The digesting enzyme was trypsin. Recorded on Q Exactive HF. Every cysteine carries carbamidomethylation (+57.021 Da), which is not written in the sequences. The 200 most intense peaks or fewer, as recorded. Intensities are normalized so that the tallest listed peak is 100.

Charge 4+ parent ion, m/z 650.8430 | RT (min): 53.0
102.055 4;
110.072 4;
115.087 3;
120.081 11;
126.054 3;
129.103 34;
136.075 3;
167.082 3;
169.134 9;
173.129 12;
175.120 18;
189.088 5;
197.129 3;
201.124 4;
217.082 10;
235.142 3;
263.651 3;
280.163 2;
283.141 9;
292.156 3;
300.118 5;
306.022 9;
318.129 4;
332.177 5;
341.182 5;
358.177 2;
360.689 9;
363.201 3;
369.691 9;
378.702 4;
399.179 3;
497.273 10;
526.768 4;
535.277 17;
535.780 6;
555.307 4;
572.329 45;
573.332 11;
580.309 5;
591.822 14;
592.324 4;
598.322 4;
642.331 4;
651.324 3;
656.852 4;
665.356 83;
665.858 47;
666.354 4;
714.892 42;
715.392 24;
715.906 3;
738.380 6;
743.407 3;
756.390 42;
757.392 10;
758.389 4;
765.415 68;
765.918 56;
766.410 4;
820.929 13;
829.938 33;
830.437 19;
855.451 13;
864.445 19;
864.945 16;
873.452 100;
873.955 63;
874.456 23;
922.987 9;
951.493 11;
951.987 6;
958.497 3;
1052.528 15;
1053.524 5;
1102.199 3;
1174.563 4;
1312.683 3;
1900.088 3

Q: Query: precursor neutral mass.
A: Evaluating 4 × (m/z − 1.00728) gives 2599.343 Da.

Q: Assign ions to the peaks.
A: 102.055 -> E immonium; 110.072 -> H immonium; 120.081 -> F immonium; 169.134 -> int. PV-CO; 173.129 -> int. VT-CO; 175.120 -> y1; 189.088 -> int. SE-CO; 197.129 -> int. PV; 201.124 -> int. VT; 217.082 -> int. SE; 283.141 -> b3-H2O; 300.118 -> int. SET-H2O; 318.129 -> int. SET; 341.182 -> b7-H2O++; 369.691 -> b8-H2O++; 378.702 -> b8++; 497.273 -> b5; 526.768 -> y8-NH3++; 535.277 -> y8++; 535.780 -> y8++ 13C; 555.307 -> y4-NH3; 572.329 -> y4; 573.332 -> y4 13C; 580.309 -> b6-H2O; 591.822 -> y9++; 592.324 -> y9++ 13C; 598.322 -> b6; 656.852 -> y10-NH3++; 665.356 -> y10++; 665.858 -> y10++ 13C; 666.354 -> y10++ 13C2; 714.892 -> y11++; 715.392 -> y11++ 13C; 738.380 -> b8-H2O; 756.390 -> b8; 757.392 -> b8 13C; 758.389 -> b8 13C2; 765.415 -> y12++; 765.918 -> y12++ 13C; 820.929 -> y13-H2O++; 829.938 -> y13++; 830.437 -> y13++ 13C; 855.451 -> b9; 864.445 -> y14-H2O++; 864.945 -> y14-H2O++ 13C; 873.452 -> y14++; 873.955 -> y14++ 13C; 874.456 -> y14++ 13C2; 922.987 -> y15++; 951.493 -> y16++; 951.987 -> y16++ 13C; 1312.683 -> y10-NH3

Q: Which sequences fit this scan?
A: N[Deamidated]GKPVTTGVSETVFLPREDHLFR (high)

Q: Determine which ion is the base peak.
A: At m/z 873.452: y14++, corresponding to the last 14 residues (SETVFLPREDHLFR), charge 2+.

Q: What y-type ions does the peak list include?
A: y1, y4, y8, y9, y10, y11, y12, y13, y14, y15 and y16.